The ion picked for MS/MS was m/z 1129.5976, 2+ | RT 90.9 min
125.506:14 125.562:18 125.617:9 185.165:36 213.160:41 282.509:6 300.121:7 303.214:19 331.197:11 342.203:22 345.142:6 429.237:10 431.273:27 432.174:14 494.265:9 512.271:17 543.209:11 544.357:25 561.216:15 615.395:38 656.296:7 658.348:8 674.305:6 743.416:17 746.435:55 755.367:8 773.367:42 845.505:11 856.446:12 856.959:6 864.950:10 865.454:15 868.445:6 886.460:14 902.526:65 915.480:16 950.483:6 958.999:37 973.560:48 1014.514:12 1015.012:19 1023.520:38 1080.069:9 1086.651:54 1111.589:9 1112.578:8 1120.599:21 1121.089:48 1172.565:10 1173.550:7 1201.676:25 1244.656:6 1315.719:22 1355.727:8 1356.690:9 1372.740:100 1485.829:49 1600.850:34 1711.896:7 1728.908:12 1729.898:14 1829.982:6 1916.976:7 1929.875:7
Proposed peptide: VIESTQDLGNDLAGVMALQRK, 99%
Calculated monoisotopic mass: 2257.1736 Da
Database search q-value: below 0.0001
Source protein: Spectrin beta chain, non-erythrocytic 1 (Sptbn1, Q62261)
Position in protein: 977-997
Neutral mass: 2257.181 Da
Order not fixed by the main ion series: R20-K21
Assignments:
| m/z | ion |
|---|---|
| 185.165 | a2 |
| 213.160 | b2 |
| 303.214 | y2 |
| 342.203 | b3 |
| 345.142 | int. TQD |
| 429.237 | b4 |
| 431.273 | y3 |
| 432.174 | int. STQD |
| 512.271 | b5-H2O |
| 544.357 | y4 |
| 615.395 | y5 |
| 658.348 | b6 |
| 743.416 | y14++ |
| 746.435 | y6 |
| 755.367 | b7-H2O |
| 773.367 | b7 |
| 845.505 | y7 |
| 856.446 | y16-NH3++ |
| 864.950 | y16++ |
| 865.454 | y16++ M+1 |
| 868.445 | b8-H2O |
| 886.460 | b8 |
| 902.526 | y8 |
| 915.480 | y17++ |
| 950.483 | y18-NH3++ |
| 958.999 | y18++ |
| 973.560 | y9 |
| 1014.514 | y19-H2O++ |
| 1015.012 | y19-NH3++ |
| 1023.520 | y19++ |
| 1080.069 | y20++ |
| 1086.651 | y10 |
| 1120.599 | p-H2O++ |
| 1121.089 | p-NH3++ |
| 1201.676 | y11 |
| 1315.719 | y12 |
| 1355.727 | y13-NH3 |
| 1372.740 | y13 |
| 1485.829 | y14 |
| 1600.850 | y15 |
| 1711.896 | y16-NH3 |
| 1728.908 | y16 |
| 1729.898 | y16 M+1 |
| 1829.982 | y17 |
| 1916.976 | y18 |

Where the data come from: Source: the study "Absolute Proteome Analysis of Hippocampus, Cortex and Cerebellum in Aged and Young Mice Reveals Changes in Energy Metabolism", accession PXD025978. Organism(s): Mus musculus. Conditions of this sample: strain: C57BL/10J; extract: SDS lysate, MED FASP LysC and trypsin digest. Digestion protease: trypsin. Fragment spectra were generated by HCD and measured on Q Exactive HF.